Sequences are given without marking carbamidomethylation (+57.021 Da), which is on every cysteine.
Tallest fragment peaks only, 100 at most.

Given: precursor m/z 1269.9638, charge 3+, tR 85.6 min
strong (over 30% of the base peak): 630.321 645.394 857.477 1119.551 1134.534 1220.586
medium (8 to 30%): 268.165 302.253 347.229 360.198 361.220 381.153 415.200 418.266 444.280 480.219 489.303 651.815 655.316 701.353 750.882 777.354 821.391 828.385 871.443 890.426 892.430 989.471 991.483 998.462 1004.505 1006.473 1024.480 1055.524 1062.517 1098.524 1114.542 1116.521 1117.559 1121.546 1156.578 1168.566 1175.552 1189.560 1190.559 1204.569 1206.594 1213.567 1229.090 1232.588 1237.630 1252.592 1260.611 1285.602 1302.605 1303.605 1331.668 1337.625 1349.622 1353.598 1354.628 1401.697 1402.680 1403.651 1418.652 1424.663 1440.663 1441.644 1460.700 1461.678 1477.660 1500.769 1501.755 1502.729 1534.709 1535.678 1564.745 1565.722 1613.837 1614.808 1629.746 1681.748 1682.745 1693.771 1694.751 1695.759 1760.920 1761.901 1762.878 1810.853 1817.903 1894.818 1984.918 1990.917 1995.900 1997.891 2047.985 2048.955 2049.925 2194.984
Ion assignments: internal PAV 268.165 | y3 361.220 | b3 381.153 | internal LM(ox)PG 415.200 | b4 480.219 | y6 630.321 | b12^2 651.815 | b13^2 701.353 | b14^2 750.882 | y7 777.354 | b7 821.391 | y8 890.426 | b8 892.430 | y9 991.483 | b9 1006.473 | y20^2 1024.480 | y10 1062.517 | b10-18 1116.521 | y11 1119.551 | b10 1134.534 | b11-18 1213.567 | y12 1220.586 | b12-17 1285.602 | b12 1302.605 | b12 13C 1303.605 | y13 1349.622 | b13 1401.697 | b14 1500.769 | y15 1564.745 | b15 1613.837 | y16 1693.771 | b16 1760.920 | y34-17^2 1762.878 | b17 1817.903 | y19 1990.917 | y20 2047.985
Candidate: EHNVPMIANQPAVVLFGPSLESQETGATLM(ox)PGDSVR, confident, 99%
Chemical formula: C164H263N45O55S2
Monoisotopic mass: 3806.8608 Da
Error: +2.3 ppm
Matched intensity: 46%
Bonds covered: 23 of 35
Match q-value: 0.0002
Organism: Ectocarpus siliculosus

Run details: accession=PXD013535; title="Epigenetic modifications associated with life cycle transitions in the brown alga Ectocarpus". Sample from Ectocarpus siliculosus. Recorded for this sample: strain: Ec32; material: histones from isolated nuclei; extract: acid-extracted histones, SDS-PAGE gel band, protease digest. Digestion: trypsin. Setup: Q Exactive HF-X, HCD.